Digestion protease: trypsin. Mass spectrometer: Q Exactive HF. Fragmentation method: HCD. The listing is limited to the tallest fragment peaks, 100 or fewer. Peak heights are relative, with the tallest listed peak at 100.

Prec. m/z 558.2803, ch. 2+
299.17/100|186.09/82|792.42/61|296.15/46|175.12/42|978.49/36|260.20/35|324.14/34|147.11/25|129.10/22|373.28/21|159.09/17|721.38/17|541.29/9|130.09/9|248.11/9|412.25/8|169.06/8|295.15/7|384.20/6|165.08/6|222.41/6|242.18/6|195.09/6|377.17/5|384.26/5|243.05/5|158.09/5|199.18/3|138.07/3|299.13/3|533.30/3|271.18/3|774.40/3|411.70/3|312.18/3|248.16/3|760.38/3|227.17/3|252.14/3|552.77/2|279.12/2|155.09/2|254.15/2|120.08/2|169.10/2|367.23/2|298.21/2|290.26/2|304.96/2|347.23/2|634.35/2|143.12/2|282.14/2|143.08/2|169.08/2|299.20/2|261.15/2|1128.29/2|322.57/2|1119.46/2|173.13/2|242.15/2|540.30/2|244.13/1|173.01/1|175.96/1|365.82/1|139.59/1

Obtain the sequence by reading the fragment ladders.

The 2+ precursor at m/z 558.2803 corresponds to a neutral mass of 1114.546 Da.

y ladder as read from the C-terminus, with water plus a proton (19.018) as the base:
y1 175.12: +156.10 = R
y? 533.30: +358.18 = an unresolved gap
y? 634.35: +101.05 = T
y? 721.38: +87.03 = S
y? 792.42: +71.04 = A
y? 978.49: +186.07 = W
Spacing between the final y ion and MH+: 137.06 = H

Partial sequence: HWAST{358.18}R.

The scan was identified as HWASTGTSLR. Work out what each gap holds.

358.18: GTSL, 358.185 by calculation
Total: 1114.552 Da calculated, 1114.546 Da from the precursor.

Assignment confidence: 99%
Identified fragments: y1-17 at 158.09; imm(W) at 159.09; y1 at 175.12; y2-17 at 271.18; a2 at 296.15; b2 at 324.14; b3-18 at 377.17; y5 at 533.30; y6 at 634.35; y7 at 721.38; y8-18 at 774.40; y8 at 792.42; y9 at 978.49